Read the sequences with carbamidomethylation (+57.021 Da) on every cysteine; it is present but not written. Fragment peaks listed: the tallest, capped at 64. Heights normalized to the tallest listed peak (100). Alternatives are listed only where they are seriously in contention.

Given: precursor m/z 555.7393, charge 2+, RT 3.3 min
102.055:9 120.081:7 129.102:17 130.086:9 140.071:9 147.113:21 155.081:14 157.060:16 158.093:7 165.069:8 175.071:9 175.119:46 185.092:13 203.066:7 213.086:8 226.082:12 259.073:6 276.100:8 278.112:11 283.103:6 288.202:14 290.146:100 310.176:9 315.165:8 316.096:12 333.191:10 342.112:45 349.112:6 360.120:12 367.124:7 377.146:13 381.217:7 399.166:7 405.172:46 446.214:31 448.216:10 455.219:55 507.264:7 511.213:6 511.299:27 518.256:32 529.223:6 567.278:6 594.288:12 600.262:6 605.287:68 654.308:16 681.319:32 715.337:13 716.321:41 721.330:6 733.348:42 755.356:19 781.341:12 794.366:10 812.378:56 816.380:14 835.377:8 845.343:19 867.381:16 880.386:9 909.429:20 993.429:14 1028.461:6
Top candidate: ENGESSSSWK
Confidence: 90%
PTMs: none; Molecular formula: C45H67N13O20; Backbone bonds with an ion: 5 of 9; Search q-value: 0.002; Measured neutral mass: 1109.464 Da; Order not fixed by the main ion series: E1-N2, G3-E4
Peaks accounted for: 147.113: y1; 333.191: y2; 594.288: y5; 681.319: y6; 867.381: y8; 129.102: y1-H2O; 130.086: y1-NH3; 226.082: b2-H2O; 283.103: b3-H2O; 102.055: a1

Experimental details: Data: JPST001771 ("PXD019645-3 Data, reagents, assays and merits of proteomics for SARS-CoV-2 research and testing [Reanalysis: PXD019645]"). Sample conditions: material: cells. The peptides come from proteins digested with trypsin. The measurements were made on Orbitrap Fusion Lumos.